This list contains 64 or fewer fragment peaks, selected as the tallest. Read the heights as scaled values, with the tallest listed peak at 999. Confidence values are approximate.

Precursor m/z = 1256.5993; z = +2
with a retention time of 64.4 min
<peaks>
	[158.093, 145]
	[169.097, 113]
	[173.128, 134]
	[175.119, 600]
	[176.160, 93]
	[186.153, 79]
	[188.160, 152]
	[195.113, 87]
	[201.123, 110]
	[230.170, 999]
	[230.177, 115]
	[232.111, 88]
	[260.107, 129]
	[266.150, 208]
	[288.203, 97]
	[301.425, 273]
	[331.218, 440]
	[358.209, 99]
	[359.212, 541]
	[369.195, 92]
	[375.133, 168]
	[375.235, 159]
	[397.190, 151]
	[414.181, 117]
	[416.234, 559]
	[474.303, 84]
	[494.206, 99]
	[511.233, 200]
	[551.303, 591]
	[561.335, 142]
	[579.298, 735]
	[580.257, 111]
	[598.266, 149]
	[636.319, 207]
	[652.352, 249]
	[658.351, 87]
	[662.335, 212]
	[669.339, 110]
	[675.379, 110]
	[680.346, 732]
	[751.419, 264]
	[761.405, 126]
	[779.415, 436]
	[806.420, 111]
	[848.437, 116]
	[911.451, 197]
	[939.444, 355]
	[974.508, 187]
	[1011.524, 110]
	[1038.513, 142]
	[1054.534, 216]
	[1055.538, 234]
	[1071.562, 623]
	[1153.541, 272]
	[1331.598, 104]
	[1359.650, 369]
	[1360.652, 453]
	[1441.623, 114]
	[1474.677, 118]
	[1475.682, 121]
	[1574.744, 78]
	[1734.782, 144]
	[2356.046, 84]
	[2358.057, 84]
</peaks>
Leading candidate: (+229.16)-EGYTVC(+57.02)VDC(+57.02)QPPAMNSVSLR, 99%
Modified residues: a TMT 6/10/11-plex tag on the N-terminus, carbamidomethylation on C6 and carbamidomethylation on C9
Molecular formula: C102[13C]4H171N28[15N]O35S3
Mass error: +3.2 ppm
Bonds covered: 17 of 19
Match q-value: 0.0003
Protein: Somatomedin-B and thrombospondin type-1 domain-containing protein (Sbspon, Q3UPR9)
Residues: 197-216
Neutral mass: 2511.184 Da
Residues the ladder does not order: C9-Q10, P12-A13
Peak labels: 158.09 [y1-NH3]; 169.10 [internal PA]; 173.13 [internal TV-CO]; 175.12 [y1]; 195.11 [internal PP]; 201.12 [internal TV]; 230.17 [intact tag]; 232.11 [internal VC(+57.02)-CO]; 260.11 [internal VC(+57.02)]; 266.15 [internal PPA]; 288.20 [y2]; 331.22 [a1]; 358.21 [y3-NH3]; 359.21 [b1]; 375.13 [internal C(+57.02)VD]; 375.24 [y3]; 397.19 [internal PPAM]; 414.18 [internal PAMN]; 416.23 [b2]; 474.30 [y4]; 511.23 [internal PPAMN]; 551.30 [a3]; 561.34 [y5]; 579.30 [b3]; 598.27 [internal PPAMNS]; 652.35 [a4]; 658.35 [y6-NH3]; 662.34 [b4-H2O]; 675.38 [y6]; 680.35 [b4]; 751.42 [a5]; 761.41 [b5-H2O]; 779.42 [b5]; 806.42 [y7]; 911.45 [a6]; 939.44 [b6]; 974.51 [y9]; 1038.51 [b7]; 1054.53 [y10-NH3]; 1055.54 [y10-NH3 isotope]; 1071.56 [y10]; 1153.54 [b8]; 1359.65 [y12]; 1360.65 [y12 isotope]; 1441.62 [b10]; 1474.68 [y13]; 1475.68 [y13 isotope]

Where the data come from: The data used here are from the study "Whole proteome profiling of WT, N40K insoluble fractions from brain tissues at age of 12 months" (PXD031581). organism=Mus musculus. Digested with trypsin. Acquisition details: instrument Q Exactive HF, fragmentation HCD.